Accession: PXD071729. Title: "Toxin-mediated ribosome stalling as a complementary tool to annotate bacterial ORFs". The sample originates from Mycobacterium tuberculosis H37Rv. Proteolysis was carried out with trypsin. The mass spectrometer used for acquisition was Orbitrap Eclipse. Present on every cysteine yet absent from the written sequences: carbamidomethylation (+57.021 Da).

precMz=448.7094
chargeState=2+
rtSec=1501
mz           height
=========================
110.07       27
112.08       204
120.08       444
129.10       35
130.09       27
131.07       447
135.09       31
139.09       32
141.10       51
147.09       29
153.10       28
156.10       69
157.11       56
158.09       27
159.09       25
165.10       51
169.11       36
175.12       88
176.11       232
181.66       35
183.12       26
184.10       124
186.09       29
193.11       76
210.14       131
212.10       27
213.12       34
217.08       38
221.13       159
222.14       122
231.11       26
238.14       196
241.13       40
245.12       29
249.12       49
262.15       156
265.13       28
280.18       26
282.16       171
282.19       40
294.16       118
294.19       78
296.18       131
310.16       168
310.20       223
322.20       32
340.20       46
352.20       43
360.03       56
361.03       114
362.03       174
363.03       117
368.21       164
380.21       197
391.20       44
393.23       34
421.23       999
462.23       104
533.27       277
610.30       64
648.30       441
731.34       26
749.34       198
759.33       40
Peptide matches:
1) FTDAAESR (0.99)
Formula: C37H57N11O15
Calculated mass: 895.4036 Da
Matched intensity: 29%
Bonds covered: 7 of 7
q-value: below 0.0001
Source protein: Transcription-repair-coupling factor (mfd, P9WMQ5)
Residues: 734-741
Residues the ladder does not order: none
What each peak is: 120.08 (imm. F); 157.11 (y1-H2O); 158.09 (y1-NH3); 175.12 (y1); 221.13 (a2); 231.11 (b2-H2O); 245.12 (y2-NH3); 249.12 (b2); 262.15 (y2); 391.20 (y3); 462.23 (y4); 533.27 (y5); 648.30 (y6); 731.34 (y7-H2O); 749.34 (y7)